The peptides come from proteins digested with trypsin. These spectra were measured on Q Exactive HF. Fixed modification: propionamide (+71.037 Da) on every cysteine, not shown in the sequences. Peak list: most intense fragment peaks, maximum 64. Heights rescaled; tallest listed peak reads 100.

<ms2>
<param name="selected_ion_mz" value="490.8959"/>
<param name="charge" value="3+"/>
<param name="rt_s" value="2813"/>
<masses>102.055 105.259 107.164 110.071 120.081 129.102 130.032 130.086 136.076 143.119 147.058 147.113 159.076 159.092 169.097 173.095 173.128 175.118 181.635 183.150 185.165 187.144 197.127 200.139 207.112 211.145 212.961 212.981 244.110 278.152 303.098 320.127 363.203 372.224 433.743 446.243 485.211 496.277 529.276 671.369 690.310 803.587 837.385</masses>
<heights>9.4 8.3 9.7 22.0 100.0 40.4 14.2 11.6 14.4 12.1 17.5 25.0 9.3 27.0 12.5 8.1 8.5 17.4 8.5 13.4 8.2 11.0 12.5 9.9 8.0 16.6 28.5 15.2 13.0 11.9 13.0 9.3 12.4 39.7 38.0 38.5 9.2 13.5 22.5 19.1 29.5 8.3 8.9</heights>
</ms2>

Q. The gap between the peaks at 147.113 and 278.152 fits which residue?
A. They sit 131.039 apart, and that matches methionine (M) (residue mass 131.040).

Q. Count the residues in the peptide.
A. A total of 12 residues.

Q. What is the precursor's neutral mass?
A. Subtract 1.00728 from the m/z and multiply the result by 3: 1469.666 Da.

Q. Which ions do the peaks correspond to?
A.
* 120.081 = F immonium
* 129.102 = y1-H2O+
* 446.243 = y4+
* 690.310 = y6+
* 147.113 = y1+
* 363.203 = b3+
* 278.152 = y2+
* 130.086 = y1-NH3+
* 102.055 = E immonium
* 837.385 = y7+

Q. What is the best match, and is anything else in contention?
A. KSFPCFDEPAMK - very high, 99%

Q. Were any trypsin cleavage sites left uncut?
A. 1 found, after K1.

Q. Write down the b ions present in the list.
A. b3.

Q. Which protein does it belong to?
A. Aminopeptidase N (ANPEP, P79098), residues 216 to 227 (other genes whose proteins hold it: 1).